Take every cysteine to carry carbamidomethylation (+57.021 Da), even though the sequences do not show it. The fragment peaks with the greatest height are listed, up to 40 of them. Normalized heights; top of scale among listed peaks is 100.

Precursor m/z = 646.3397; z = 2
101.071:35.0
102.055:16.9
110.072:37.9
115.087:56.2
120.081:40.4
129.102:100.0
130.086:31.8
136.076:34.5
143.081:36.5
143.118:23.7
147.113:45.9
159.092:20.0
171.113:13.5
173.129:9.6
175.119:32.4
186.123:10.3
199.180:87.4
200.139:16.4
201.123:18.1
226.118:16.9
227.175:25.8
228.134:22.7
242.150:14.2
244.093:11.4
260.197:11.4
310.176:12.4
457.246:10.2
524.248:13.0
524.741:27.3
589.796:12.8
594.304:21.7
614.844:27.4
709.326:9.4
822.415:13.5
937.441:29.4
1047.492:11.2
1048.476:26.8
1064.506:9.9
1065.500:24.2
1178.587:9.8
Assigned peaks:
* 101.071 = imm. Q
* 110.072 = imm. H
* 120.081 = imm. F
* 129.102 = y1-H2O
* 130.086 = y1-NH3
* 136.076 = imm. Y
* 147.113 = y1
* 199.180 = a2
* 227.175 = b2
* 242.150 = int. LQ
* 244.093 = int. QD
* 310.176 = y2
* 457.246 = y3
* 524.248 = y8-H2O 2+
* 524.741 = y8-NH3 2+
* 589.796 = y9 2+
* 594.304 = y4
* 709.326 = y5
* 822.415 = y6
* 937.441 = y7
* 1047.492 = y8-H2O
* 1048.476 = y8-NH3
* 1065.500 = y8
* 1178.587 = y9
Proposed peptides:
1) ILQDLDHFYK	very strong, 99%
Formula: C61H90N14O17
Calculated mass: 1290.6608 Da
Explained intensity: 67%
Protein's organism: Moorella thermoacetica

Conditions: Sample origin: Moorella thermoacetica ATCC 39073. Experimental condition: strain: ATCC 39073; material: spores; treatment: sporulation at 55 °C; medium: meat liver agar; extract: total spore protein extract. Digestion enzyme: trypsin. Precursors were fragmented using HCD; instrument: Exactive Plus.